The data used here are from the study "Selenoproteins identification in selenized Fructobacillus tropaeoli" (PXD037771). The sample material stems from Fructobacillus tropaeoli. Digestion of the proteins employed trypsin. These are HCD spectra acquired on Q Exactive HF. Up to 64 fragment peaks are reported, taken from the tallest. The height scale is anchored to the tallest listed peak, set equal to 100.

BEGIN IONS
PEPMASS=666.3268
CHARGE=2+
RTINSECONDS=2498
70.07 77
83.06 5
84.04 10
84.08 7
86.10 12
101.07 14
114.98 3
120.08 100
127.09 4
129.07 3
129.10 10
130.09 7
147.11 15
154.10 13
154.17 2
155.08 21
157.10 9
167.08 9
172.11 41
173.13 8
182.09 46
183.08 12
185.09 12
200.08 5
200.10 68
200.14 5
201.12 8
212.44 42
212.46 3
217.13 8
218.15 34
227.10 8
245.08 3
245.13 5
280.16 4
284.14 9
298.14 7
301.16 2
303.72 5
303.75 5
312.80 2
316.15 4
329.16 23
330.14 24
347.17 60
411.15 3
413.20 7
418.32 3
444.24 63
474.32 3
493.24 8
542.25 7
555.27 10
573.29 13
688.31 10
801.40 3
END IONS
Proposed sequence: QAFPSIDEPEAK
P(correct): 99%
Modifications: none
Molecular formula: C59H90N14O21
Theoretical neutral mass: 1330.6405 Da
Precursor error: -1.1 ppm
Explained intensity: 84%
Backbone bonds with an ion: 8 of 11
Neutral mass: 1330.639 Da
Order not fixed by the main ion series: Q1-A2, P4-S5, P9-E10
Peak identities: 147.11 -> y1+, 218.15 -> y2+, 444.24 -> y4+, 573.29 -> y5+, 688.31 -> y6+, 801.40 -> y7+, 493.24 -> y9++, 200.10 -> b2+, 347.17 -> b3+, 129.10 -> y1-H2O+, 130.09 -> y1-NH3+, 200.14 -> y2-H2O+, 201.12 -> y2-NH3+, 555.27 -> y5-H2O+, 182.09 -> b2-H2O+, 183.08 -> b2-NH3+, 329.16 -> b3-H2O+, 330.14 -> b3-NH3+, 101.07 -> a1+, 172.11 -> a2+, 157.10 -> internal PS-CO, 167.08 -> internal PS-H2O, 185.09 -> internal PS, 217.13 -> internal FP-CO, 227.10 -> internal EP, 245.08 -> internal DE, 245.13 -> internal FP, 298.14 -> internal PEA, 316.15 -> internal SID, 413.20 -> internal PSID, 542.25 -> internal PSIDE, 70.07 -> immonium P, 84.04 -> immonium E-H2O, 84.08 -> immonium K-NH3, 86.10 -> immonium L/I, 120.08 -> immonium F